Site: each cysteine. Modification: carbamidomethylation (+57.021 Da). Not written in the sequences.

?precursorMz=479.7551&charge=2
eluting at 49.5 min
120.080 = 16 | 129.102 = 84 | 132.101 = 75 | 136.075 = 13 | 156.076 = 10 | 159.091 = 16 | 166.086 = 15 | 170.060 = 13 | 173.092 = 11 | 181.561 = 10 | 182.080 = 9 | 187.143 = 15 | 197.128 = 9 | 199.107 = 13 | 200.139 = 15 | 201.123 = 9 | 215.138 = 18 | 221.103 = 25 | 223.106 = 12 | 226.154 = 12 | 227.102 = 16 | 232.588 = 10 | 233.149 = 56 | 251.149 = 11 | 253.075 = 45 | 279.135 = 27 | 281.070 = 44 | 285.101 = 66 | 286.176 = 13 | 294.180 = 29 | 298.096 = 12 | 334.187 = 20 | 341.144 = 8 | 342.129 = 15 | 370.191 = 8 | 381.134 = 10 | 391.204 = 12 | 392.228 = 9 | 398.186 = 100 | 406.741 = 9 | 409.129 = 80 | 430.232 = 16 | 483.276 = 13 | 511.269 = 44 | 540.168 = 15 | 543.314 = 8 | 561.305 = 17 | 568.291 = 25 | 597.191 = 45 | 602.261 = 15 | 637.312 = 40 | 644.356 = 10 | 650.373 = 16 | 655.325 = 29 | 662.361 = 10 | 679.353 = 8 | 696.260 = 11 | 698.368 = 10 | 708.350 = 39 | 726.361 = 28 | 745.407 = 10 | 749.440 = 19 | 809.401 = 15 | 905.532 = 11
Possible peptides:
1. M[Oxidation]HLIGSATL | very high, 98%
Theoretical neutral mass: 957.4954 Da
Explained intensity: 45%
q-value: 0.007
Order taken from the database: M1-H2
Identified fragments:
- b3, 398.19
- y1, 132.10
- b2, 285.10
- y2, 233.15
- b4, 511.27
- b6-H2O, 637.31
- b7-H2O, 708.35
- b6, 655.33
- b7, 726.36
- b2-CH4SO, 221.10
- b5, 568.29
- b3-CH4SO, 334.19
- y2-H2O, 215.14
- y5-H2O, 430.23
- b8-H2O, 809.40
- a4, 483.28
- y3-H2O, 286.18
- a7, 698.37
- b7-CH4SO, 662.36
- y6-H2O, 543.31
- a3, 370.19

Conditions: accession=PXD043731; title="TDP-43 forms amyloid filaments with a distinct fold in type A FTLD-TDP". Sample origin: Homo sapiens. Peptides were produced with chymotrypsin as the protease. Run on Orbitrap Eclipse, fragmented with HCD.